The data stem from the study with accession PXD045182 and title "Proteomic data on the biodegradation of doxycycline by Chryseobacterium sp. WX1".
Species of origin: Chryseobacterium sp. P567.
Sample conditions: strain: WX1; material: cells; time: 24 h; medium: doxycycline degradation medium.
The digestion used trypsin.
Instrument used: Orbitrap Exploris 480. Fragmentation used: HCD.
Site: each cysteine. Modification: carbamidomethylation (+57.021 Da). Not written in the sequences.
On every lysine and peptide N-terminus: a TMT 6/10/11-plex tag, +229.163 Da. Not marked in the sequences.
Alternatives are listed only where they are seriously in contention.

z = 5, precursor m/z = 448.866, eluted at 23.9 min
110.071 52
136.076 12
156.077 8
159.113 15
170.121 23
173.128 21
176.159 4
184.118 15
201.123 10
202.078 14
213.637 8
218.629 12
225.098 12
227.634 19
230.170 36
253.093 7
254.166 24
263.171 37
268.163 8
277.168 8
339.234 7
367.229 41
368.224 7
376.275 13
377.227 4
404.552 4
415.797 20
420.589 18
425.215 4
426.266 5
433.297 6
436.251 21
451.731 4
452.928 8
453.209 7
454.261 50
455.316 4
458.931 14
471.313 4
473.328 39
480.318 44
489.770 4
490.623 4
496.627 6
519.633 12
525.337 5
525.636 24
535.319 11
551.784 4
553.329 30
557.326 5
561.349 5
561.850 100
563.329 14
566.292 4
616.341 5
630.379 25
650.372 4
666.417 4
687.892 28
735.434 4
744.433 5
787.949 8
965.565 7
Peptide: HSVISLN(deam)HYEKPK (0.99)
Modifications: deamidation on N7
Calculated monoisotopic mass: 2239.2933 Da
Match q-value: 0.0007
Observed mass: 2239.294 Da
Order not shown by the fragments: none
Fragment annotation: 561.850 -> y5^2+, 110.071 -> immonium H, 454.261 -> b2, 480.318 -> y4^2+, 367.229 -> b1, 473.328 -> y2, 230.170 -> intact tag, 553.329 -> b3, 687.892 -> y7^2+, 630.379 -> y6^2+, 525.636 -> y9^3+, 436.251 -> b2-H2O, 173.128 -> internal IS-CO, 415.797 -> y3^2+, 227.634 -> b2^2+, 420.589 -> y6^3+, 184.118 -> b1^2+, 458.931 -> y7^3+, 563.329 -> y10^3+, 376.275 -> y1, 136.076 -> immonium Y, 225.098 -> internal N(deam)H-CO, 218.629 -> b2-H2O^2+, 535.319 -> b3-H2O, 201.123 -> internal IS, 277.168 -> b3^2+, 787.949 -> y9^2+, 268.163 -> b3-H2O^2+, 453.209 -> internal SLN(deam)H, 253.093 -> internal N(deam)H, 368.224 -> b5-H2O^2+, 339.234 -> a1, 496.627 -> y8^3+, 426.266 -> a2, 525.337 -> a3, 744.433 -> y8^2+, 471.313 -> y4-H2O^2+, 650.372 -> internal YEK, 666.417 -> b4, 377.227 -> b5^2+, 455.316 -> y2-H2O, 735.434 -> b5-H2O